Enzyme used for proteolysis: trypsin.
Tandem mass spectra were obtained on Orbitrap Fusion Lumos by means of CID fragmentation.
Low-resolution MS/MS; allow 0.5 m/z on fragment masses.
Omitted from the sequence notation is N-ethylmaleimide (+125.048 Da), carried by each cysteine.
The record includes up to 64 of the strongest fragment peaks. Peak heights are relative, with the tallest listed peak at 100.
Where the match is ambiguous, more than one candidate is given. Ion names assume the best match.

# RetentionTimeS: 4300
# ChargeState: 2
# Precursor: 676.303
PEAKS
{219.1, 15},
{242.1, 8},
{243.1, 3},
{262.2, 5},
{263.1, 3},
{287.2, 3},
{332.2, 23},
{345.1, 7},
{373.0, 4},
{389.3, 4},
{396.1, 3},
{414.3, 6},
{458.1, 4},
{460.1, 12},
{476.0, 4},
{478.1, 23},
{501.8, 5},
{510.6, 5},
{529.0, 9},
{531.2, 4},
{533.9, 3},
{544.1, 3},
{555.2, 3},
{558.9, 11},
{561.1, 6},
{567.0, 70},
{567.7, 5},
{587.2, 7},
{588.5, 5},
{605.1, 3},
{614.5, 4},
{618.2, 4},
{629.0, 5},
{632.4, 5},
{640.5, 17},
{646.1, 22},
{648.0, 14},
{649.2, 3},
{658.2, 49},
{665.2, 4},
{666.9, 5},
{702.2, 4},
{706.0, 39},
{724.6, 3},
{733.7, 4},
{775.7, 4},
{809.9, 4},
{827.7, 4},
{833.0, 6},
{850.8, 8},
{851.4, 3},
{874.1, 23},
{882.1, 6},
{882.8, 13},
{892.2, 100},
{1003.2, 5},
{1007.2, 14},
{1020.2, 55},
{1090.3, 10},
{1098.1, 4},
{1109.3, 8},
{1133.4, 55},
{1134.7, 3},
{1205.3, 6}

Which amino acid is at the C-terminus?
Lysine [K].

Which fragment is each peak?
478.1 [y4], 706.0 [y5], 892.2 [y6], 1020.2 [y7], 510.6 [y7^2+], 1133.4 [y8], 567.0 [y8^2+], 640.5 [y9^2+], 219.1 [b2], 332.2 [b3], 460.1 [b4], 646.1 [b5], 1090.3 [b8], 1205.3 [b9], 373.0 [y3-18], 1003.2 [y7-17], 618.2 [a5], 874.1 [b6 or y6-18]

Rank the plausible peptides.
AFLQWCSEDK
Estimated probability: 99%

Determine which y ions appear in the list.
y4, y5, y6, y7, y8 and y9.

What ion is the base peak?
m/z 892.2 = y6; the last 6 residues (WCSEDK), charge 1+.

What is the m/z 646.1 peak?
The peak at m/z 646.1 is assigned to b5, which represents the first 5 residues (AFLQW), charge 1+.

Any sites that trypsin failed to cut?
The peptide contains none.